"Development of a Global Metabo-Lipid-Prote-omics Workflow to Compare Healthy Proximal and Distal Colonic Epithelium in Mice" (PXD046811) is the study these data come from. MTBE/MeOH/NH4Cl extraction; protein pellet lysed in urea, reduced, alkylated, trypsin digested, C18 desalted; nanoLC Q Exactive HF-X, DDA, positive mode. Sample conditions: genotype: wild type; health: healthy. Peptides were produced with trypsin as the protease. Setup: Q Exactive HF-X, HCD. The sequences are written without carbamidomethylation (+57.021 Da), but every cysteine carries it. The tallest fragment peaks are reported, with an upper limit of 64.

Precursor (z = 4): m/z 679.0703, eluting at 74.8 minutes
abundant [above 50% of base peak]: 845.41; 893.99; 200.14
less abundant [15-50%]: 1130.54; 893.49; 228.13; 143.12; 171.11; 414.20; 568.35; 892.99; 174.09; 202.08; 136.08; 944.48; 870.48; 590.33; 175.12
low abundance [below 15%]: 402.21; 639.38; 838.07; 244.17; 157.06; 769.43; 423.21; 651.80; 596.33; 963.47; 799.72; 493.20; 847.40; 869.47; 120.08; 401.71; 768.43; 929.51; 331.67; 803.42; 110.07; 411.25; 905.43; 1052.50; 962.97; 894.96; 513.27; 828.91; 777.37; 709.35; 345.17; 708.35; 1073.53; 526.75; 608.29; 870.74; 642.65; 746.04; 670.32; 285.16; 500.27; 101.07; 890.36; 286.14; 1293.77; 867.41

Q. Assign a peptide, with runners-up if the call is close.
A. {"NSDGSQSLHMLQISYFQDNHHVR": "99%"}

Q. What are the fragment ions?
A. y1 = 175.12; y3 = 411.25; y6 = 777.37; y7 = 905.43; y8 = 1052.50; y8²⁺ = 526.75; y9²⁺ = 608.29; y10²⁺ = 651.80; y11²⁺ = 708.35; y13²⁺ = 828.91; y15²⁺ = 962.97; y20³⁺ = 799.72; y21³⁺ = 838.07; b2 = 202.08; a2 = 174.09; imm Q = 101.07; imm H = 110.07; imm F = 120.08; imm Y = 136.08; y15²⁺+i = 963.47

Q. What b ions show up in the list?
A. b2.